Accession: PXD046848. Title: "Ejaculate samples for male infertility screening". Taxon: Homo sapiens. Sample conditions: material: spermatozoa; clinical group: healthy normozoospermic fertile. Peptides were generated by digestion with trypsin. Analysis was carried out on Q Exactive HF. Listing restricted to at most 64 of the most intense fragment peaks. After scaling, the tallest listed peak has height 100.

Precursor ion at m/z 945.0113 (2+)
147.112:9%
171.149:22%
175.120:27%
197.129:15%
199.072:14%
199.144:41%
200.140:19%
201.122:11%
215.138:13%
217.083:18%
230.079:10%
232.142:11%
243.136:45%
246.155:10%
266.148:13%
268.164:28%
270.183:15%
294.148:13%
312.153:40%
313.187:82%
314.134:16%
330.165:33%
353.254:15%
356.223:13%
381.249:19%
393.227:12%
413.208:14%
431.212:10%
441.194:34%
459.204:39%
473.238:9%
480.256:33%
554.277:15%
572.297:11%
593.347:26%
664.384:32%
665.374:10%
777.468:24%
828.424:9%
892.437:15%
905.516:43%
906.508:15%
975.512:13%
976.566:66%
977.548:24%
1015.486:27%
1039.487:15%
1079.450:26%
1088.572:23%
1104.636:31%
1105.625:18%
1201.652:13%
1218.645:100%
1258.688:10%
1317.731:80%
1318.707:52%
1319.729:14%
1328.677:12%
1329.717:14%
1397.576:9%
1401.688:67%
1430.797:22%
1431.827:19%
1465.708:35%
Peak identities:
175.120 → y1
246.155 → y2
393.227 → y3
480.256 → y4
593.347 → y5
664.384 → y6
777.468 → y7
905.516 → y8
976.566 → y9
1104.636 → y10
1218.645 → y11
1317.731 → y12
1430.797 → y13
217.083 → b2
330.165 → b3
459.204 → b4
572.297 → b5
1201.652 → y11-17
199.072 → b2-18
312.153 → b3-18
441.194 → b4-18
554.277 → b5-18
431.212 → a4
201.122 → internal-SL
215.138 → internal-LE-28
243.136 → internal-LE
313.187 → internal-AQL
Putative peptide: ESLEIVNQAQLALSFAR, probability 99%
PTMs: none; Formula: C83H137N23O27; Error: +1.4 ppm; Backbone bonds with an ion: 15 of 16; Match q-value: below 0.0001; From protein: F-actin-capping protein subunit alpha-3 (CAPZA3, Q96KX2); Residues: 211-227; Species: Homo sapiens